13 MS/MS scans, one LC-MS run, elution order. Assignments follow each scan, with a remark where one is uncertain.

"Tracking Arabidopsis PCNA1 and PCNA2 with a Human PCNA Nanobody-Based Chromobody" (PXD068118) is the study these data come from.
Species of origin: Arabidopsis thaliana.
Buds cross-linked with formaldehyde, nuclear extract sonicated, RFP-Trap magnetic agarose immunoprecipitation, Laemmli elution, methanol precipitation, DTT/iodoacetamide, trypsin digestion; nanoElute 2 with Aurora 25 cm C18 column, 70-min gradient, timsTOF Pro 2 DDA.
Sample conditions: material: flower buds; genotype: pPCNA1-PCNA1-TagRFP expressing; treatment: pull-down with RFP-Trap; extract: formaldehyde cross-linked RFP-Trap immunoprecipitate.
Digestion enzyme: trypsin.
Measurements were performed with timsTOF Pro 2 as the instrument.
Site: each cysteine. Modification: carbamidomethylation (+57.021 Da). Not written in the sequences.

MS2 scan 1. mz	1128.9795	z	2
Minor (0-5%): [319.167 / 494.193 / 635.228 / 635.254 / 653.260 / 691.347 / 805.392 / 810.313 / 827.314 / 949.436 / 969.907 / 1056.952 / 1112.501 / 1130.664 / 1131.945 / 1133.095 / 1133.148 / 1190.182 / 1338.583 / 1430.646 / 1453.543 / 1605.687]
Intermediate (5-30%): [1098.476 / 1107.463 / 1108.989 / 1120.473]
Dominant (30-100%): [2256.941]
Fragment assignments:
ion	m/z
y3 +GSR	319.17
y6 +RQ[+0.9840]S	691.35
y8 +GG	805.39
y10 +GS	949.44
y11 +Y	1112.50
y15	1430.65
y23(2+)	1056.95
b8	653.26
b10 +SS	827.31
b22(2+)	969.91
b8-H2O	635.25
precursor-NH3(2+)	1120.47
precursor	2256.94
Ranking:
  GSSSGGGYSSGSSSYGSGGRQ[+0.9840]SGSR (fairly confident, 85%)
Mods: deamidation on Q21
Precursor error: +7.5 ppm
Cleavages seen: 8 of 24
Neutral mass: 2255.944 Da

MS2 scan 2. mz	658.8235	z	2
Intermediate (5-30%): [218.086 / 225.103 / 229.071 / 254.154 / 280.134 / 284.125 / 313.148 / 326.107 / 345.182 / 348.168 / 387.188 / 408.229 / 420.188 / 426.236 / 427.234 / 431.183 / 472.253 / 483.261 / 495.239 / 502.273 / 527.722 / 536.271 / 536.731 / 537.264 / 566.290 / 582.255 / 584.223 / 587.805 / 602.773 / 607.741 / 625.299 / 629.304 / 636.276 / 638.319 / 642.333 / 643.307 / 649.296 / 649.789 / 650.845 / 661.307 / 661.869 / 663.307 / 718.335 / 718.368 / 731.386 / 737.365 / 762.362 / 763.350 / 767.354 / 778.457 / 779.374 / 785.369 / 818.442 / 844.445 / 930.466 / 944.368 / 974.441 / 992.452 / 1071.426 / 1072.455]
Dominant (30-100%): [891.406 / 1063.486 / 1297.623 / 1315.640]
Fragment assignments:
ion	m/z
y5	661.31
y6 +T	762.36
y7 +E	891.41
y8 +T	992.45
y9 +A	1063.49
b3 +[+26.0157]-VGA	254.15
b5 +AT	426.24
b8 +ETE	785.37
y5-H2O	643.31
y8-H2O	974.44
b5-H2O	408.23
b6-H2O	537.26
b7-H2O	638.32
b8-H2O	767.35
Ranking:
  [+26.0157]-VGAATETELEDR (leaning, 80%)
Neutral mass: 1315.632 Da

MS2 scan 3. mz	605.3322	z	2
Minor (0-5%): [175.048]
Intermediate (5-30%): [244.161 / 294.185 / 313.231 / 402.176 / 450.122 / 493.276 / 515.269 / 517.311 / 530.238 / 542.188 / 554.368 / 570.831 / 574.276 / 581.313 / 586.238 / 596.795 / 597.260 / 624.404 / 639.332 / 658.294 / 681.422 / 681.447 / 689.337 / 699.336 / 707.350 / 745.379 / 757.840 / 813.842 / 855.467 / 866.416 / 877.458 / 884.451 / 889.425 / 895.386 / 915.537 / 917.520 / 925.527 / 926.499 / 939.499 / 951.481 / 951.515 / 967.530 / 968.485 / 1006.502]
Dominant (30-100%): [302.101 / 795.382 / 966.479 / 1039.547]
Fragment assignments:
ion	m/z
y2 +PK	244.16
y6	624.40
y7 +G	681.42
y10 +N[+0.9840]DQ	1039.55
b6	586.24
b7 +L	699.34
b10 +GPI	966.48
Ranking:
  AVN[+0.9840]DQGLGPIPK (doubtful, 35%)
  AVNDQ[+0.9840]GLGPIPK (doubtful, 5%)
Neutral mass: 1208.650 Da

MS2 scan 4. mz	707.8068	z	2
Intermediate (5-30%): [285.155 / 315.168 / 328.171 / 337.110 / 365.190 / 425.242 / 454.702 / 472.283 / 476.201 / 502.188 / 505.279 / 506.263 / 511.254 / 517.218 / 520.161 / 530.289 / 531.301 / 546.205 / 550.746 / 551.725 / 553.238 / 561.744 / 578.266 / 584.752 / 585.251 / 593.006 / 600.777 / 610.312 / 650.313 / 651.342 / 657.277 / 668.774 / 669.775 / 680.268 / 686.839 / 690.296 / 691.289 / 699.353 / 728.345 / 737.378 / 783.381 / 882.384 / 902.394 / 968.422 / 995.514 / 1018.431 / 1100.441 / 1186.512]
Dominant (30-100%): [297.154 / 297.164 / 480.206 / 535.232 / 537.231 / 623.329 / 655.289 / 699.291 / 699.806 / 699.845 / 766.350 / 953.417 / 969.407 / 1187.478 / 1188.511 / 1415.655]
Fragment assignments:
ion	m/z
y3 +MSK	365.19
y4 +N[+0.9840]	480.21
y5 +G	537.23
y6 +L	650.31
y9 +GM[+15.9949]N[+0.9840]	969.41
y10 +M	1100.44
y11 +S	1187.48
b3 +NLS	315.17
y9-H2O(2+)	476.20
b3-H2O	297.15
precursor-NH3(2+)	699.29
Ranking:
  NLSMGM[+15.9949]N[+0.9840]LGN[+0.9840]MSK (fairly confident, 85%)
  NLSM[+15.9949]GMN[+0.9840]LGN[+0.9840]MSK (doubtful, 10%)
Mods: oxidation on M6, deamidation on N7 and deamidation on N10
Precursor error: +3.7 ppm
Cleavages seen: 7 of 12
Neutral mass: 1413.599 Da

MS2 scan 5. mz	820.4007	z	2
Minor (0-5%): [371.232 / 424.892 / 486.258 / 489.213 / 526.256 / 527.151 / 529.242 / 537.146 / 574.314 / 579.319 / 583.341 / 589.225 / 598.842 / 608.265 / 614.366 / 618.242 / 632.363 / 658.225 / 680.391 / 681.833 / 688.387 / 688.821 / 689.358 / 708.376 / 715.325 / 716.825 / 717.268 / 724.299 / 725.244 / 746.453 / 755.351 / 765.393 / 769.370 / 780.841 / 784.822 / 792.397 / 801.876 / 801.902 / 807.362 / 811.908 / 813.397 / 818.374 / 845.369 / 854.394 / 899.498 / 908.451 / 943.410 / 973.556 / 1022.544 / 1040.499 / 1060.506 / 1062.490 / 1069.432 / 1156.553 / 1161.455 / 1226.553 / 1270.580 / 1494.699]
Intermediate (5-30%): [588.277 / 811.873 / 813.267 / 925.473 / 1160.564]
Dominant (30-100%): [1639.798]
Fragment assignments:
ion	m/z
y5	579.32
y9	925.47
y10 +D	1040.50
b3 +KLE	371.23
b4 +N[+0.9840]	486.26
b6 +ND	715.33
b11	1160.56
y7-H2O	689.36
y9-NH3	908.45
y14-NH3	1494.70
b7-NH3	845.37
precursor-NH3(2+)	811.87
precursor	1639.80
Ranking:
  KLEN[+0.9840]NDFAGAVFEGK (tentative, 60%)
Neutral mass: 1638.787 Da

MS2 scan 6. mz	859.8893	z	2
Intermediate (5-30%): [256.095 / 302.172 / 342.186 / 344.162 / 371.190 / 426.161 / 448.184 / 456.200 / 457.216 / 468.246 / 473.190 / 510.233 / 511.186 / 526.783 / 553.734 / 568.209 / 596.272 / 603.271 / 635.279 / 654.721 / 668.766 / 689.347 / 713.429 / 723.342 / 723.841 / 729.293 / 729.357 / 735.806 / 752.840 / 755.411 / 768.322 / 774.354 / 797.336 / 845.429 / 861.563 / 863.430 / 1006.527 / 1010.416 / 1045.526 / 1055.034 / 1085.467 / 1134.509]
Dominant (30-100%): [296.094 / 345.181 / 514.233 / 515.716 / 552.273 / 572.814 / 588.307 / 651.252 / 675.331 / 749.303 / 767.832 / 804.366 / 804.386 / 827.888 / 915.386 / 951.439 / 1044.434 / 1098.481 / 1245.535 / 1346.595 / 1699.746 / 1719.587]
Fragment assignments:
ion	m/z
y5	588.31
y6 +S	675.33
y7 +E	804.37
y8 +F	951.44
y9 +M[+15.9949]	1098.48
y10 +F	1245.54
y11 +T	1346.60
y12(2+) +V	723.34
b7	768.32
b8 +F	915.39
b9 +E	1044.43
b3-H2O	256.10
b5-H2O	456.20
b6-H2O	603.27
precursor-CH4SO(2+)	827.89
internal-TVT	302.17
internal-M[+15.9949]FES	511.19
y12(2+) 13C	723.84
Ranking:
  GDTVTFM[+15.9949]FESPTQDK (confident, 99%)
Mods: oxidation on M7
Precursor error: +7.9 ppm
Cleavages seen: 8 of 14
Neutral mass: 1717.764 Da

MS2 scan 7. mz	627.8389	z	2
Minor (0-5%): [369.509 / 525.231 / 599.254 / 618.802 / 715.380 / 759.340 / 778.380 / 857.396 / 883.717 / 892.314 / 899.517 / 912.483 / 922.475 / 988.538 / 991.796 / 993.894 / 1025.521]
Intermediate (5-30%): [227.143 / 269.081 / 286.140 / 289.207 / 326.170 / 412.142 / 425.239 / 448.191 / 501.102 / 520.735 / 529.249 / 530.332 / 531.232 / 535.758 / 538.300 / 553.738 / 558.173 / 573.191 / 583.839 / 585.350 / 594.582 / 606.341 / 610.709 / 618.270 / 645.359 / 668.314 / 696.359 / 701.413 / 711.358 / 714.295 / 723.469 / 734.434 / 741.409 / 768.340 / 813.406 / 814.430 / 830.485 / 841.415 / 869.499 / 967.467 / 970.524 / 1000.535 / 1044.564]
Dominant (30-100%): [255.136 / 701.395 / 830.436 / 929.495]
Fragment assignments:
ion	m/z
y4	530.33
y6 +GN	701.40
y7 +E	830.44
y8 +V	929.50
y9 +A	1000.54
b2 +[+26.0157]-DL	255.14
b3 +A	326.17
b4 +V	425.24
b9	967.47
y7-NH3	813.41
y8-NH3	912.48
a2	227.14
internal-VEG	286.14
Ranking:
  [+26.0157]-DLAVEGNEIIR (leaning, 80%)
Neutral mass: 1253.663 Da

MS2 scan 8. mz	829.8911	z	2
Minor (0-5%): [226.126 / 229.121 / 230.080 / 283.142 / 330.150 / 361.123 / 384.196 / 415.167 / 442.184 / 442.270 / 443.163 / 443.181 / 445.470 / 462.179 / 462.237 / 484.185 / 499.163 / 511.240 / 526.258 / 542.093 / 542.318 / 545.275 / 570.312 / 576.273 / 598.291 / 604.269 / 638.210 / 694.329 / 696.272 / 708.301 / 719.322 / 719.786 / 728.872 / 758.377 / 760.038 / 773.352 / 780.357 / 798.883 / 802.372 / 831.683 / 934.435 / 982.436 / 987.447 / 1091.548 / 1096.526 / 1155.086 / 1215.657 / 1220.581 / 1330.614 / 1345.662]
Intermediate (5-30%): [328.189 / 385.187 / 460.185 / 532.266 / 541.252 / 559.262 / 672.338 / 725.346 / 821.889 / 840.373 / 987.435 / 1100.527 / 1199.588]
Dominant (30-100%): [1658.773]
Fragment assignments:
ion	m/z
y4	526.26
y6 +QA	725.35
y7 +D	840.37
y8 +F	987.45
y9 +L	1100.53
y10 +V	1199.59
y13(2+) +N[+0.9840]NM	780.36
b4	460.19
b5 +V	559.26
b6 +L	672.34
b8 +FD	934.44
b4-NH3	443.16
b7-NH3	802.37
precursor	1658.77
Ranking:
  VN[+0.9840]NMVLFDQATYDK (leaning, 75%)
  VNN[+0.9840]MVLFDQATYDK (doubtful, 25%)
Neutral mass: 1657.768 Da

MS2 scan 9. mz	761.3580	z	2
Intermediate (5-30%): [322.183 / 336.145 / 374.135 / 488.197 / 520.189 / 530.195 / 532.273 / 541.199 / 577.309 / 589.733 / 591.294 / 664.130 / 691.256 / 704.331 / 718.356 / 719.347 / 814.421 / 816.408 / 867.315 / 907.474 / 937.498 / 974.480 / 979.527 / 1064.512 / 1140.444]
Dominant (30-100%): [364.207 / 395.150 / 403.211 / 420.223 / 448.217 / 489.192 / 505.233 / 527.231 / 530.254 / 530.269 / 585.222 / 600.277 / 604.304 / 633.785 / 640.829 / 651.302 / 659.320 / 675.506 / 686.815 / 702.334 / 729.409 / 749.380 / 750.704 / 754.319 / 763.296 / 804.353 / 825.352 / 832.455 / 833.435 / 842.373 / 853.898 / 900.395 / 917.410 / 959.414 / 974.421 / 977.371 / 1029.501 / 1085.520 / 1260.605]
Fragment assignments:
ion	m/z
y6	691.26
y7 +I	804.35
b4	448.22
b6 +VG	604.30
b7 +N	718.36
y8-H2O	900.40
b5-NH3	530.25
b8-NH3	814.42
a4	420.22
Ranking:
  GYNIVGNIGDQWAD (tentative, 50%)
Neutral mass: 1520.701 Da

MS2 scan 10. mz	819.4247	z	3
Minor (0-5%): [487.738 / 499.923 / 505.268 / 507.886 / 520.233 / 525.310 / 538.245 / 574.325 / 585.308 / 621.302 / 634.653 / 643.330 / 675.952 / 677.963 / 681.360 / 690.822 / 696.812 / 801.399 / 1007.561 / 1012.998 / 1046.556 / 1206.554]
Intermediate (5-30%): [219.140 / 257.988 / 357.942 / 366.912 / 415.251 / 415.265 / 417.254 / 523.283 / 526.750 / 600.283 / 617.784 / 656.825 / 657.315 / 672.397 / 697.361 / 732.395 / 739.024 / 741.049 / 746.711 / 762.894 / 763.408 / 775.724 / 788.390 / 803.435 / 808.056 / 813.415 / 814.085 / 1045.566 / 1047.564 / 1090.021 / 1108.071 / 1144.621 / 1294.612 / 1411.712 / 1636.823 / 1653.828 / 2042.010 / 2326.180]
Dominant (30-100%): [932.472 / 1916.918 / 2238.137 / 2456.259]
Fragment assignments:
ion	m/z
y4	415.25
y6 +KE	672.40
y7 +M	803.44
y8 +E	932.47
y9 +I	1045.57
y9(2+)	523.28
y10 +V	1144.62
b11(2+)	600.28
b12(2+) +I	656.83
b13 +V	1411.71
b14(2+) +I	762.89
b15 +E	1653.83
b18 +MKE	2042.01
b20 +PV	2238.14
b12-H2O	1294.61
b13-H2O(2+)	697.36
b15-NH3	1636.82
b18-NH3(2+)	1013.00
precursor-H2O(3+)	813.42
precursor	2456.26
Ranking:
  QNTTVDKPEDAIVIEMKEPVSL (fairly confident, 90%)
Mods: none
Precursor error: +0.3 ppm
Cleavages seen: 8 of 21
Neutral mass: 2455.252 Da

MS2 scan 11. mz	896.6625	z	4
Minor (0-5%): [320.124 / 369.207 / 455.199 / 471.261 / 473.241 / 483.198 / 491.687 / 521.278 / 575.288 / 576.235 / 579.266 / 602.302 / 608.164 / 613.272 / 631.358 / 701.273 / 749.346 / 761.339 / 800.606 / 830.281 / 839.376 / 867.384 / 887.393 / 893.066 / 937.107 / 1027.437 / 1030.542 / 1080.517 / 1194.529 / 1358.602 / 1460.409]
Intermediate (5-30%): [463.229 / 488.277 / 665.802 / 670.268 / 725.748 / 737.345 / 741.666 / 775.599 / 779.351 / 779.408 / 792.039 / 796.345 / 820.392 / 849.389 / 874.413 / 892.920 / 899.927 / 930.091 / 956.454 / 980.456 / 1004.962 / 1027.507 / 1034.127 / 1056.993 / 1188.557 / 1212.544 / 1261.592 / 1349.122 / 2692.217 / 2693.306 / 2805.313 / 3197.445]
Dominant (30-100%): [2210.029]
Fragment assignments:
ion	m/z
y18(2+)	1056.99
y19 +P	2210.03
y19(3+)	737.35
y23	2692.22
y24 +I	2805.31
y27 +TCM	3197.45
b5	488.28
b7 +CM	779.35
y10-H2O(2+)	575.29
y17-NH3(2+)	1004.96
b4-H2O	369.21
b7-H2O	761.34
b8-H2O	874.41
b11-NH3	1194.53
internal-N[+0.9840]GF	320.12
Ranking:
  SVSLTCMIN[+0.9840]GFYPSDISVEWEKN[+0.9840]GKAEDNYK (tentative, 40%)
  SVSLTCMIN[+0.9840]GFYPSDISVEWEKNGKAEDN[+0.9840]YK (doubtful, 10%)
Neutral mass: 3582.621 Da

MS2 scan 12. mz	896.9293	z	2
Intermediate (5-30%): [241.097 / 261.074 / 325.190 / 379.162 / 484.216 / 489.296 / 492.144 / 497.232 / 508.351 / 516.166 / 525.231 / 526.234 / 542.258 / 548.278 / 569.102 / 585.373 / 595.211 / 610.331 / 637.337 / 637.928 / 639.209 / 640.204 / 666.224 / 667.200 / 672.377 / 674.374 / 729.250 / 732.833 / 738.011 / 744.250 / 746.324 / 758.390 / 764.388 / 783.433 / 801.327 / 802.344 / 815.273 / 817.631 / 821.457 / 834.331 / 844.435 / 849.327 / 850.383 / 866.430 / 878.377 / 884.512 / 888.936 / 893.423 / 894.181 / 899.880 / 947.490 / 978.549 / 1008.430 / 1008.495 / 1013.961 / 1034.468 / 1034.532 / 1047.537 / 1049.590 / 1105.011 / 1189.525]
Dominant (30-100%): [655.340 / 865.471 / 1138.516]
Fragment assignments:
ion	m/z
y6	744.25
y7 +A	815.27
y10 +PII	1138.52
b6	542.26
b7 +I	655.34
b9 +PI	865.47
b10 +I	978.55
b11 +A	1049.59
b6-NH3	525.23
b7-H2O	637.34
Ranking:
  EGALGNIPIIAFCDTDS (leaning, 70%)
Neutral mass: 1791.844 Da

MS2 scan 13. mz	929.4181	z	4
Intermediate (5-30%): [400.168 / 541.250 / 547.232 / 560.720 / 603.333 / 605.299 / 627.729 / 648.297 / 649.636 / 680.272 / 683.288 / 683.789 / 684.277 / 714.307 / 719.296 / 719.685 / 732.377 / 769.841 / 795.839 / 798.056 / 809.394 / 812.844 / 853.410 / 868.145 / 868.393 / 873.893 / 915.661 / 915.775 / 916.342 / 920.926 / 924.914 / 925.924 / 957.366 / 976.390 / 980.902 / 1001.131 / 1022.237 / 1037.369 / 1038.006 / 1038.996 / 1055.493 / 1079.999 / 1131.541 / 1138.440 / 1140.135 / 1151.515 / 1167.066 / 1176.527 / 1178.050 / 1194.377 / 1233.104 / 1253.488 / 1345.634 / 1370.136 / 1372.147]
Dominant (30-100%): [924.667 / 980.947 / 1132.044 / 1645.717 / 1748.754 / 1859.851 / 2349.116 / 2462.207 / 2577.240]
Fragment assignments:
ion	m/z
y13	1645.72
y14(2+) +T	873.89
y15 +L	1859.85
y16(2+) +T	980.95
y19(2+) +STL	1131.54
y20 +S	2349.12
y21 +L	2462.21
y22 +N[+0.9840]	2577.24
y25(3+) +CTY	1001.13
b7	714.31
b10 +CTY	1138.44
b11 +N[+0.9840]	1253.49
b9-H2O	957.37
precursor-H2O(4+)	924.91
y19(2+) 13C	1132.04
Ranking:
  TPQNSADCTYN[+0.9840]LSSTLTLTSTQYNSHKEYTCK (tentative, 55%)
  TPQNSADCTYNLSSTLTLTSTQYNSHKEYTCK isolated at M+1 (doubtful, 30%)
Neutral mass: 3713.643 Da